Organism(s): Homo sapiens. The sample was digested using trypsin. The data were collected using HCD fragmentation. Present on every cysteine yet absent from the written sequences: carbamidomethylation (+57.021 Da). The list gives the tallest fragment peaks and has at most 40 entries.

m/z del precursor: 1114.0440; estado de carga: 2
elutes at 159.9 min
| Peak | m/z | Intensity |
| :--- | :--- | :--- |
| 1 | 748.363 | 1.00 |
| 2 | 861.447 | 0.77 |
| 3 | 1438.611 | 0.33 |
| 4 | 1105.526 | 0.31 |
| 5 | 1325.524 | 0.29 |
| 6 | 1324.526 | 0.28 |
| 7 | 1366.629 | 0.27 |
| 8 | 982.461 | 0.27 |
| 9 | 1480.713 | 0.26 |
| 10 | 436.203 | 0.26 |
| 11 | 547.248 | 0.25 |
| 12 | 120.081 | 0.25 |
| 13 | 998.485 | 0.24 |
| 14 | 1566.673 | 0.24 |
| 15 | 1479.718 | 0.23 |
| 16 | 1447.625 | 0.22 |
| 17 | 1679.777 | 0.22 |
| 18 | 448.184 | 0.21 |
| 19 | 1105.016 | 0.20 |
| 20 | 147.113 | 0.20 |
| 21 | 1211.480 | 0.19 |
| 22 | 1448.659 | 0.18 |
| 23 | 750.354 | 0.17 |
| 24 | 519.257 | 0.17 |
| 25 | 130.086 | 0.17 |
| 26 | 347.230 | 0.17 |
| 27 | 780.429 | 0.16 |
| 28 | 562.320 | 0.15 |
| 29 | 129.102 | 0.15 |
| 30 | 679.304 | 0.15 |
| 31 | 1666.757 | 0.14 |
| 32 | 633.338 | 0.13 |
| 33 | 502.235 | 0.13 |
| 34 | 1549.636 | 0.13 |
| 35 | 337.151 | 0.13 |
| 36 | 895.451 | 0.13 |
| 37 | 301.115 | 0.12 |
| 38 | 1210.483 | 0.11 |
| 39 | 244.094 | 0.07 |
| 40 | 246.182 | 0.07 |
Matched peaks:
748.363 → b(6)
861.447 → b(7)
1105.526 → precursor-NH3++
1366.629 → y(12)
1480.713 → y(13) iso1
120.081 → F immonium
1479.718 → y(13)
147.113 → y(1)
130.086 → y(1)-NH3
347.230 → y(3)
780.429 → y(7)
562.320 → y(5)
129.102 → y(1)-H2O
633.338 → b(5)
895.451 → y(8)
246.182 → y(2)
Call: IYRAEDIPQMDDAFSQTVK (confident)
Chemical formula: C97H151N25O33S | Calculated monoisotopic mass: 2226.0627 Da | Matched intensity: 48% | Bonds covered: 9 of 18 | Organism: Homo sapiens | Residues the ladder does not order: I1-E5, P8-D11, A13-F14, S15-Q16